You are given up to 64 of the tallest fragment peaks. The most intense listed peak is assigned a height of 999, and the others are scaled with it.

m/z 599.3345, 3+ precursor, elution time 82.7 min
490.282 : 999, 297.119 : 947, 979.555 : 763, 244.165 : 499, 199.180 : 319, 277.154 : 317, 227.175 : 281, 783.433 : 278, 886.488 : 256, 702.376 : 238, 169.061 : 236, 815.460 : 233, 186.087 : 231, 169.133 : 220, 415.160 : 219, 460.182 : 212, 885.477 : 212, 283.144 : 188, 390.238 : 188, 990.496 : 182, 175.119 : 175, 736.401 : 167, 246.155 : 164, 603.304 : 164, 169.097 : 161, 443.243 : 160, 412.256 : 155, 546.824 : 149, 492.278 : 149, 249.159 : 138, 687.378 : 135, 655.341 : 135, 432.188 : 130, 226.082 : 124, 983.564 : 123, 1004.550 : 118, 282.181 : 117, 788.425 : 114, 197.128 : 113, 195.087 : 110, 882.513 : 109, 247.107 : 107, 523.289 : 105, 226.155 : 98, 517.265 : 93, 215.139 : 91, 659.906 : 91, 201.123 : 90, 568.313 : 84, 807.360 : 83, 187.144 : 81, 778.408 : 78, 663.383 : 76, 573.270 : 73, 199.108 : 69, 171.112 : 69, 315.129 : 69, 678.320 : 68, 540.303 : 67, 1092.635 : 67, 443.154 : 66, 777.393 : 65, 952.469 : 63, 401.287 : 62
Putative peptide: EGQYLLIPVKDQPAPK
Chance of being right: 99%
Modified residues: none
Molecular formula: C83H134N20O24
Monoisotopic mass: 1794.9880 Da
Error: -3.5 ppm
Explained intensity: 58%
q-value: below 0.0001
Source protein: LysM domain/M23/M37 peptidase (SPO2686, Q5LQ10)
Organism: Ruegeria pomeroyi
Residues whose order the peaks leave open: E1-Q3, P8-V9, D11-Q12, P13-A14, P15-K16
Matched peaks:
m/z 169.061: b2-H2O+
m/z 169.097: PA internal
m/z 169.133: PV-CO internal
m/z 186.087: GQ internal
m/z 197.128: PV internal
m/z 199.180: LL-CO internal
m/z 226.155: y2-H2O+
m/z 227.175: LL internal
m/z 244.165: y2+
m/z 249.159: YL-CO internal
m/z 277.154: YL internal
m/z 297.119: b3-H2O+
m/z 315.129: b3+
m/z 390.238: YLL internal
m/z 412.256: y4+
m/z 460.182: b4-H2O+
m/z 490.282: y9++
m/z 523.289: y5-NH3+
m/z 546.824: y10++
m/z 573.270: b5-H2O+
m/z 655.341: y6+
m/z 659.906: y12++
m/z 783.433: y7+
m/z 979.555: y9+
m/z 1092.635: y10+

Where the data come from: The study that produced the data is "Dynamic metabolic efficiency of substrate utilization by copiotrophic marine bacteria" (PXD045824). The study covers Alteromonas macleodii and Ruegeria pomeroyi DSS-3. Conditions of this sample: strain: DSS-3; material: cells; medium: acetate. Proteins were cut into peptides with trypsin. The mass spectrometer used for acquisition was Orbitrap Fusion.